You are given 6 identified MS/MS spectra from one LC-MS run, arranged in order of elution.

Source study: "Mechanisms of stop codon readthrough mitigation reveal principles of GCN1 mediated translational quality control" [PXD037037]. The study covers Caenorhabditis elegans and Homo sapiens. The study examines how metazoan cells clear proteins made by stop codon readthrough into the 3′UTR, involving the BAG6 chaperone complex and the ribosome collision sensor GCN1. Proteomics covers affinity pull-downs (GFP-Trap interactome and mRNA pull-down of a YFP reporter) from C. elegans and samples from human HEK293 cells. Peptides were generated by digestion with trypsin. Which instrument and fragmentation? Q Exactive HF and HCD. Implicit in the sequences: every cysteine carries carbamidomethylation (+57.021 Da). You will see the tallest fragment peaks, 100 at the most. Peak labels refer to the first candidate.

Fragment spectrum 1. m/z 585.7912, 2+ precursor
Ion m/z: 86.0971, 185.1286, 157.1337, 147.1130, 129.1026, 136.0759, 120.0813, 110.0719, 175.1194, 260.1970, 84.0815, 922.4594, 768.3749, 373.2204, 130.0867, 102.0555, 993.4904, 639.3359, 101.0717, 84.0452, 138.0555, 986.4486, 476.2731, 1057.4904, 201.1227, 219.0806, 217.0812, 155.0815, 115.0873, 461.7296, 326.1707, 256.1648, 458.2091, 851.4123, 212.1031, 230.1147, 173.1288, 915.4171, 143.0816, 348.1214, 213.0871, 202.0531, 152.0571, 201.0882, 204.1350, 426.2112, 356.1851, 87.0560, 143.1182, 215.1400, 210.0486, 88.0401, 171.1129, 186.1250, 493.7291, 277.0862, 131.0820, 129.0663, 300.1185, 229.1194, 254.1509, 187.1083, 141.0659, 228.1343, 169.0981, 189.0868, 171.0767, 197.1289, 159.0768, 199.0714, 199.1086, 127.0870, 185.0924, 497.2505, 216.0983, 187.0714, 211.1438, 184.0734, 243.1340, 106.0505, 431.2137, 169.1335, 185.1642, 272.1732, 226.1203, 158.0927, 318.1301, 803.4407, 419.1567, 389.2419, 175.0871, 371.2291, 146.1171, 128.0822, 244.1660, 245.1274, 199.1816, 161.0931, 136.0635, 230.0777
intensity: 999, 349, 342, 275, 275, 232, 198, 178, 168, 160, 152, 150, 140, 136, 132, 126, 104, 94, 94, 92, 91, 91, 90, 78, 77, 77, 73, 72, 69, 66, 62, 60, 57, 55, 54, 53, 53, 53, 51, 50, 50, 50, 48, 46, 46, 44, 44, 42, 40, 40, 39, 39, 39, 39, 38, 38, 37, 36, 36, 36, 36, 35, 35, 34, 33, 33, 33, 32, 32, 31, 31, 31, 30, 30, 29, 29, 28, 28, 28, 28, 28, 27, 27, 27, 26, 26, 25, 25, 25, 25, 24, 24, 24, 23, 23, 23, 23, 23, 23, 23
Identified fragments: 147.1130 = y1, 260.1970 = y2, 389.2419 = y3, 476.2731 = y4, 639.3359 = y5, 768.3749 = y6, 915.4171 = y7, 458.2091 = y7^2, 986.4486 = y8, 493.7291 = y8^2, 1057.4904 = y9, 185.1286 = b2, 256.1648 = b3, 129.1026 = y1-H2O, 130.0867 = y1-NH3, 371.2291 = y3-H2O, 851.4123 = y7-CH4SO, 426.2112 = y7-CH4SO^2, 461.7296 = y8-CH4SO^2, 993.4904 = y9-CH4SO, 157.1337 = a2, 115.0873 = int. AA-CO, 143.0816 = int. AA, 189.0868 = int. SE-CO, 199.0714 = int. SE-H2O, 215.1400 = int. EL-CO, 217.0812 = int. SE, 219.0806 = int. AM[+15.9949], 243.1340 = int. EL, 277.0862 = int. M[+15.9949]E, 348.1214 = int. AM[+15.9949]E, 419.1567 = int. AAM[+15.9949]E, 84.0452 = immonium E-H2O, 84.0815 = immonium K-NH3, 86.0971 = immonium L/I, 102.0555 = immonium E, 136.0759 = immonium Y
Likeliest peptide: IAAM[+15.9949]EYSELK - secure, 99%
Modified residues: oxidation on M4
Cleavages seen: 9 of 9

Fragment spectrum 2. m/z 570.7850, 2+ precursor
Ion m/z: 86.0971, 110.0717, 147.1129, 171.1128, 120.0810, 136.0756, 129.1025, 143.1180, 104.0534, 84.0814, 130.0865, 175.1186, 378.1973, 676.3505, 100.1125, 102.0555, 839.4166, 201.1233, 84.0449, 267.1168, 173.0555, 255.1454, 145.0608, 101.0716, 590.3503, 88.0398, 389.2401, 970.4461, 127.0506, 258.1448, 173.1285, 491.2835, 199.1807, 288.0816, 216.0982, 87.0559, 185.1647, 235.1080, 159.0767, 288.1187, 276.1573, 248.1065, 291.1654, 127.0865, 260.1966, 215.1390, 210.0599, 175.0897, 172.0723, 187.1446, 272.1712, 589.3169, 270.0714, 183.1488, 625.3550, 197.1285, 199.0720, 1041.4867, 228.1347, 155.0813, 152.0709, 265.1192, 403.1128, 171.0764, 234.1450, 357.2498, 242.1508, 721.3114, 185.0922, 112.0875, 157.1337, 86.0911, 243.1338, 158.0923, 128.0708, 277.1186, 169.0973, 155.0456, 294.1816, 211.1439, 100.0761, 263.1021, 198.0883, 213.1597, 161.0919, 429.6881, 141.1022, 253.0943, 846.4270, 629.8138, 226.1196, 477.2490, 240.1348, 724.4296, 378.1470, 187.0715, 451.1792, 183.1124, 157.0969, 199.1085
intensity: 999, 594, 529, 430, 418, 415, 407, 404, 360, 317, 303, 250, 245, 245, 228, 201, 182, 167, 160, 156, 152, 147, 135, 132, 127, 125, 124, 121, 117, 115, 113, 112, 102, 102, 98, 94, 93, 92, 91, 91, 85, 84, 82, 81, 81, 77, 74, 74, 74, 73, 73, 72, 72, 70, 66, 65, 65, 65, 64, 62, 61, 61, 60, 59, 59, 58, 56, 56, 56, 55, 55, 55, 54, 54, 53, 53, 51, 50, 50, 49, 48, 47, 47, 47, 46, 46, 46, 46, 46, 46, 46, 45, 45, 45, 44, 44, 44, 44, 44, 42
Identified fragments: 147.1129 = y1, 276.1573 = y2, 389.2401 = y3, 589.3169 = y5, 676.3505 = y6, 839.4166 = y7, 970.4461 = y8, 1041.4867 = y9, 171.1128 = b2, 129.1025 = y1-H2O, 130.0865 = y1-NH3, 258.1448 = y2-H2O, 143.1180 = a2, 288.1187 = int. SAE, 451.1792 = int. YSAE, 84.0449 = immonium E-H2O, 84.0814 = immonium K-NH3, 86.0971 = immonium L/I, 102.0555 = immonium E, 104.0534 = immonium M, 136.0756 = immonium Y
Likeliest peptide: VAMYSAELEK - secure, 99%
Modified residues: none
Cleavages seen: 8 of 9

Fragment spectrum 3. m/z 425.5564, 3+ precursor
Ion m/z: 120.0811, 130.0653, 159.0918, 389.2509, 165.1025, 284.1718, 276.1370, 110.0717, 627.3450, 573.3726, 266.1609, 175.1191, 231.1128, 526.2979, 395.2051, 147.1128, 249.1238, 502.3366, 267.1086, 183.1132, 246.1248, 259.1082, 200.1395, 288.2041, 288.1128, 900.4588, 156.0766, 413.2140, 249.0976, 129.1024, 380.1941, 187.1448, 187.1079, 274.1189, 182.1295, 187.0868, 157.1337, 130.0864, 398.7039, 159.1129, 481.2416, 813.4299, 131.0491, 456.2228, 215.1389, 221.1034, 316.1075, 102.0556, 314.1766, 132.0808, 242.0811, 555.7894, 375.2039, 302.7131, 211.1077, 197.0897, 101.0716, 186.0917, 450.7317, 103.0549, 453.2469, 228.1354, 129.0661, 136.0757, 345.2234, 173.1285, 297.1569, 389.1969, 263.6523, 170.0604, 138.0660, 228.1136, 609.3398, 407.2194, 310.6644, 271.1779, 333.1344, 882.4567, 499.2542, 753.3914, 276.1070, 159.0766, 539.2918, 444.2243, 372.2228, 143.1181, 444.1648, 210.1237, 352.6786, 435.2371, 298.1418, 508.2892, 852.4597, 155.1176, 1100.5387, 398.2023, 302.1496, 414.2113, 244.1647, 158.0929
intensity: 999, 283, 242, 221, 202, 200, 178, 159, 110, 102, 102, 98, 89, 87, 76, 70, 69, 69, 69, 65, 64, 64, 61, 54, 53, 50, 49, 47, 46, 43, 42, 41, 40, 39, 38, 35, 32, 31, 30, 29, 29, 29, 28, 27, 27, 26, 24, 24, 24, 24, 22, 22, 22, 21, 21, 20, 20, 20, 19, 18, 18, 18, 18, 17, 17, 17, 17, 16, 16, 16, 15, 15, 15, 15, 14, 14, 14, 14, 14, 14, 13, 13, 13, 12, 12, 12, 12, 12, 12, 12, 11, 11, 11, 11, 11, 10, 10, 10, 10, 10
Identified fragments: 147.1128 = y1, 284.1718 = y2, 413.2140 = y3, 526.2979 = y4, 263.6523 = y4^2, 627.3450 = y5, 314.1766 = y5^2, 813.4299 = y6, 407.2194 = y6^2, 900.4588 = y7, 450.7317 = y7^2, 276.1370 = b2, 375.2039 = b3, 129.1024 = y1-H2O, 130.0864 = y1-NH3, 266.1609 = y2-H2O, 395.2051 = y3-H2O, 508.2892 = y4-H2O, 609.3398 = y5-H2O, 398.7039 = y6-NH3^2, 259.1082 = b2-NH3, 444.2243 = b4-H2O, 159.1129 = int. VS-CO, 187.1079 = int. VS, 187.1448 = int. TL-CO, 200.1395 = int. QV-CO, 215.1389 = int. TL, 228.1354 = int. QV, 246.1248 = int. SW-CO, 249.0976 = int. EH-H2O, 267.1086 = int. EH, 274.1189 = int. SW, 380.1941 = int. LEH, 481.2416 = int. TLEH, 101.0716 = immonium Q, 102.0556 = immonium E, 110.0717 = immonium H, 120.0811 = immonium F, 159.0918 = immonium W
Likeliest peptide: FQVSWTLEHK - secure, 99%
Modified residues: none
Cleavages seen: 8 of 9

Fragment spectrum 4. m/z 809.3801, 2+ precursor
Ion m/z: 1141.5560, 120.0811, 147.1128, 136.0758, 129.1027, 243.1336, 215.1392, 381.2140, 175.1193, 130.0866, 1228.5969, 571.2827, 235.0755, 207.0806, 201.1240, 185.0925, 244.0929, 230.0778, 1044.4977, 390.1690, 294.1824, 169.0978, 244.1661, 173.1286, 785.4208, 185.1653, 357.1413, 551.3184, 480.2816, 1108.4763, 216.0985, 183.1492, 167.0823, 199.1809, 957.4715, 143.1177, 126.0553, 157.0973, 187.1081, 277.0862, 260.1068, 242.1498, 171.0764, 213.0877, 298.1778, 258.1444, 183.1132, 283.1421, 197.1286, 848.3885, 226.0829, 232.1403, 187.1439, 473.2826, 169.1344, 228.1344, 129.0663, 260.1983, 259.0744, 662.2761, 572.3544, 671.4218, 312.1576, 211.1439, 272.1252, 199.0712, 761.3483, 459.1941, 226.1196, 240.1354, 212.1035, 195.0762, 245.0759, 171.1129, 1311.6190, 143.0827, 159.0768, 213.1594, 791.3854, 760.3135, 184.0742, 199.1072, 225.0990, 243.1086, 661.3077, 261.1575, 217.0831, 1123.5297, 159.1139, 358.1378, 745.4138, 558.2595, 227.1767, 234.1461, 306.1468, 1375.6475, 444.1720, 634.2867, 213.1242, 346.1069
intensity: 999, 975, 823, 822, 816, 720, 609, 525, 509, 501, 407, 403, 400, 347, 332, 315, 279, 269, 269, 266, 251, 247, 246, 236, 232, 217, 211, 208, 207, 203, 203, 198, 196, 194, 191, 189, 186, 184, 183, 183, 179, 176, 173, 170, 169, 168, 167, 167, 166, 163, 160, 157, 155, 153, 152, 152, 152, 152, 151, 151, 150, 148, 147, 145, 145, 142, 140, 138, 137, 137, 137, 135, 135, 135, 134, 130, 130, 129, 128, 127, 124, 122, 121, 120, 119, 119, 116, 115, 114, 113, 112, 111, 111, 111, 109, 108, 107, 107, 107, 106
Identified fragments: 147.1128 = y1, 294.1824 = y2, 381.2140 = y3, 480.2816 = y4, 551.3184 = y5, 785.4208 = y7, 957.4715 = y9, 1044.4977 = y10, 1141.5560 = y11, 571.2827 = y11^2, 1228.5969 = y12, 243.1336 = b2, 390.1690 = b3, 129.1027 = y1-H2O, 130.0866 = y1-NH3, 1123.5297 = y11-H2O, 1311.6190 = y13-CH4SO, 459.1941 = b4-H2O, 215.1392 = a2, 240.1354 = int. AVS-H2O, 258.1444 = int. AVS, 272.1252 = int. SPS, 306.1468 = int. SFA, 357.1413 = int. PSGD, 444.1720 = int. PSGDS, 120.0811 = immonium F
Likeliest peptide: LEM[+15.9949]SPSGDSFAVSFK - secure, 99%
Modified residues: oxidation on M3
Cleavages seen: 11 of 14

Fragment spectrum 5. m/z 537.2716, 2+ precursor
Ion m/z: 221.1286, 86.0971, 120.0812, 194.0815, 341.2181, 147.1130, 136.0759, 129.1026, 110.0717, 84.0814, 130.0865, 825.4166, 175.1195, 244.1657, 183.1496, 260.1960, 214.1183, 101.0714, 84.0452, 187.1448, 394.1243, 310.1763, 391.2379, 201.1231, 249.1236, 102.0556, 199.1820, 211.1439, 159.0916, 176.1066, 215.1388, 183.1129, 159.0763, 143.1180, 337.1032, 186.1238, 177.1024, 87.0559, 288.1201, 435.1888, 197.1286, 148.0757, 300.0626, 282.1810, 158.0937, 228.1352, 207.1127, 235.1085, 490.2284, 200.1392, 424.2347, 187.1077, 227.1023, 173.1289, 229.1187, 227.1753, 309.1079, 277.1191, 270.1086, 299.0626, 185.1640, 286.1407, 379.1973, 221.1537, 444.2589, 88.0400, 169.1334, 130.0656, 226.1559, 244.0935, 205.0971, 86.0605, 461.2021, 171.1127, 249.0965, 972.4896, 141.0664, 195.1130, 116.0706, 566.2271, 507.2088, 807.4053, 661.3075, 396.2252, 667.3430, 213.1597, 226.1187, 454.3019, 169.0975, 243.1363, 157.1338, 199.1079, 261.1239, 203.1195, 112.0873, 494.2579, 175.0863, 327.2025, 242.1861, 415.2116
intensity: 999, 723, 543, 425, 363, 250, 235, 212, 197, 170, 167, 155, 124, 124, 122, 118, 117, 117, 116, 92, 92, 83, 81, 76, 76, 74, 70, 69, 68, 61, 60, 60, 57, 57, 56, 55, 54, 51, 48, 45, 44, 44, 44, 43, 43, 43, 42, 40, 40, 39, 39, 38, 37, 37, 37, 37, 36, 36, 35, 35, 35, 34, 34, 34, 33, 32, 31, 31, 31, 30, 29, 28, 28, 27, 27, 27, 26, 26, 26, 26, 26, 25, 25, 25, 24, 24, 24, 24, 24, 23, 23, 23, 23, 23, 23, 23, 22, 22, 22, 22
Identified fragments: 147.1130 = y1, 260.1960 = y2, 391.2379 = y3, 667.3430 = y5, 825.4166 = y7, 972.4896 = y8, 249.1236 = b2, 129.1026 = y1-H2O, 130.0865 = y1-NH3, 242.1861 = y2-H2O, 807.4053 = y7-H2O, 221.1286 = a2, 270.1086 = int. GTE-H2O, 288.1201 = int. GTE, 435.1888 = int. FGTE, 84.0452 = immonium E-H2O, 84.0814 = immonium K-NH3, 86.0971 = immonium L/I, 102.0556 = immonium E, 120.0812 = immonium F
Likeliest peptide: TFGTEFMLK - secure, 99%
Modified residues: none
Cleavages seen: 6 of 8

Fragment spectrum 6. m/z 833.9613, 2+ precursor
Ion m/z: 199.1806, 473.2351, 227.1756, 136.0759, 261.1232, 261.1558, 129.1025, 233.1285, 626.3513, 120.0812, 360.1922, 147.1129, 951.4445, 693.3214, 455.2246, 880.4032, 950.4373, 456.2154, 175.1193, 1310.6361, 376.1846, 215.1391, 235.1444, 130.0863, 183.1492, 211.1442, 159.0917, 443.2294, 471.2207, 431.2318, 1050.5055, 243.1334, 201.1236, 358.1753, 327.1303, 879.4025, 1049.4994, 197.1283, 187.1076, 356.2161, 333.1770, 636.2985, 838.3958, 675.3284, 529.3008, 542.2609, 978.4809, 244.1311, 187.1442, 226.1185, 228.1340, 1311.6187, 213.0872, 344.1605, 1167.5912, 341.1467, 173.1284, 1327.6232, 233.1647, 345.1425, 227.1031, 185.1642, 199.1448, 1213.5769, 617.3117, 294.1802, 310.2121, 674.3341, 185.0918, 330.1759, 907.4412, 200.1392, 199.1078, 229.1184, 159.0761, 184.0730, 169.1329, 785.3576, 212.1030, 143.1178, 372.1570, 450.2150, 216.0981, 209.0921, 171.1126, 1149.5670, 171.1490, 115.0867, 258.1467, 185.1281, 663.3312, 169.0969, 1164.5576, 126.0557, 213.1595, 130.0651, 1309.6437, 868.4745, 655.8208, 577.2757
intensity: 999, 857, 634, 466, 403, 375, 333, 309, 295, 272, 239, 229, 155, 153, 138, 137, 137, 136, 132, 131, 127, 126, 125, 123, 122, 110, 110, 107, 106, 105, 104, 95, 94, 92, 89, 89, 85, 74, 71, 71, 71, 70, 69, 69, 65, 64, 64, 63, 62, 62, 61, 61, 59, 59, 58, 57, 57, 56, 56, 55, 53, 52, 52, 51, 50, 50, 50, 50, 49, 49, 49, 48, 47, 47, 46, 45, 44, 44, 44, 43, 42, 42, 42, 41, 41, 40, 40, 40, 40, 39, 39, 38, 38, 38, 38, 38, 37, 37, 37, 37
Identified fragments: 147.1129 = y1, 333.1770 = y3, 529.3008 = y5, 626.3513 = y6, 868.4745 = y8, 211.1442 = b2, 129.1025 = y1-H2O, 130.0863 = y1-NH3, 258.1467 = y2-H2O, 183.1492 = a2
Likeliest peptide: LPLM[+15.9949]QSIELPPVGEK - probable, 90%
Modified residues: oxidation on M4
Cleavages seen: 6 of 14